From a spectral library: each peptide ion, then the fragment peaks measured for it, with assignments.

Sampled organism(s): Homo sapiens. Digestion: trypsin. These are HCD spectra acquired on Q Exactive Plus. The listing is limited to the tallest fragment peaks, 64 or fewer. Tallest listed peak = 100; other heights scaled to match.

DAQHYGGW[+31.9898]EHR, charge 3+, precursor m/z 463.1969
    Mz = 101.071 height = 15 ion = Q immonium
    Mz = 102.055 height = 5 ion = E immonium
    Mz = 110.071 height = 62 ion = H immonium
    Mz = 112.087 height = 4 ion = R-NH3 immonium
    Mz = 120.081 height = 22
    Mz = 129.102 height = 18
    Mz = 130.065 height = 100
    Mz = 130.085 height = 5
    Mz = 136.075 height = 16 ion = Y immonium
    Mz = 141.066 height = 7
    Mz = 146.060 height = 4
    Mz = 147.113 height = 6
    Mz = 156.592 height = 8 ion = y2++
    Mz = 158.092 height = 4 ion = y1-NH3
    Mz = 159.076 height = 42 ion = a2
    Mz = 159.100 height = 5
    Mz = 162.091 height = 5
    Mz = 170.060 height = 16
    Mz = 171.066 height = 9
    Mz = 174.055 height = 6
    Mz = 175.086 height = 4
    Mz = 175.119 height = 39 ion = y1
    Mz = 187.071 height = 15 ion = b2
    Mz = 204.097 height = 4
    Mz = 207.112 height = 71
    Mz = 212.108 height = 9 ion = y3-H2O++
    Mz = 216.097 height = 4
    Mz = 220.119 height = 5
    Mz = 221.104 height = 11
    Mz = 235.107 height = 13
    Mz = 248.114 height = 8
    Mz = 249.098 height = 20
    Mz = 273.134 height = 7
    Mz = 301.128 height = 8
    Mz = 312.177 height = 41 ion = y2
    Mz = 337.163 height = 4 ion = internal-AQH
    Mz = 338.156 height = 10
    Mz = 376.193 height = 13
    Mz = 387.168 height = 6 ion = y6++
    Mz = 407.164 height = 5
    Mz = 410.208 height = 5
    Mz = 423.211 height = 6 ion = y3-H2O
    Mz = 424.192 height = 12 ion = y3-NH3
    Mz = 432.201 height = 4
    Mz = 441.220 height = 27 ion = y3
    Mz = 452.188 height = 18 ion = b4
    Mz = 468.703 height = 4 ion = y7++
    Mz = 475.262 height = 13
    Mz = 537.227 height = 6 ion = y8++
    Mz = 552.262 height = 6
    Mz = 583.757 height = 22
    Mz = 587.254 height = 9 ion = a5
    Mz = 589.305 height = 21
    Mz = 615.250 height = 9 ion = b5
    Mz = 690.352 height = 51
    Mz = 700.330 height = 4
    Mz = 715.327 height = 6
    Mz = 716.311 height = 4 ion = y5
    Mz = 729.292 height = 5 ion = b7
    Mz = 746.321 height = 8
    Mz = 757.333 height = 6
    Mz = 773.331 height = 17 ion = y6
    Mz = 934.378 height = 7
    Mz = 936.392 height = 10 ion = y7
Certainty: high, 90%